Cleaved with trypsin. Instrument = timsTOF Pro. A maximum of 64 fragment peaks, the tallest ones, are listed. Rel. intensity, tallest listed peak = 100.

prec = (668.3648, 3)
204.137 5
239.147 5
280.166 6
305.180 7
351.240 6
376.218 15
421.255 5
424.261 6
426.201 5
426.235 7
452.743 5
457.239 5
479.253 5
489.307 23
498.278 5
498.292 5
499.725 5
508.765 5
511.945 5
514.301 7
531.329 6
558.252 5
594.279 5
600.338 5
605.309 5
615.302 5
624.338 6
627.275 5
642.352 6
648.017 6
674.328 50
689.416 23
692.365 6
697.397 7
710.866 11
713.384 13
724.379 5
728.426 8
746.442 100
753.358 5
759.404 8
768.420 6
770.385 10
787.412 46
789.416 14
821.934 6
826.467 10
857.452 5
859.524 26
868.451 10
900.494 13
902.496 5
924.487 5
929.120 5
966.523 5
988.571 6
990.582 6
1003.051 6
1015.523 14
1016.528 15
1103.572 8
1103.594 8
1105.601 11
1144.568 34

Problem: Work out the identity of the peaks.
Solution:
204.14	y2
305.18	y3
376.22	y4
421.26	y9-H2O++
489.31	y5
514.30	b5
600.34	y12-NH3++
674.33	b6
689.42	y7
728.43	y8-H2O
746.44	y8
770.39	b7-NH3
787.41	b7
859.52	y9
900.49	b8
902.50	y17++
988.57	y10
1015.52	b9
1016.53	b9 isotope
1103.59	y11
1144.57	b10

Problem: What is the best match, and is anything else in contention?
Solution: {"KALNSC[+57.0215]ILDEIGSIIATGK": "99%"}

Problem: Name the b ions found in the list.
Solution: b5, b6, b7, b8, b9 and b10.

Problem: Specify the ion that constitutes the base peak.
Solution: It is y8 at m/z 746.442: the last 8 residues (GSIIATGK), charge 1+.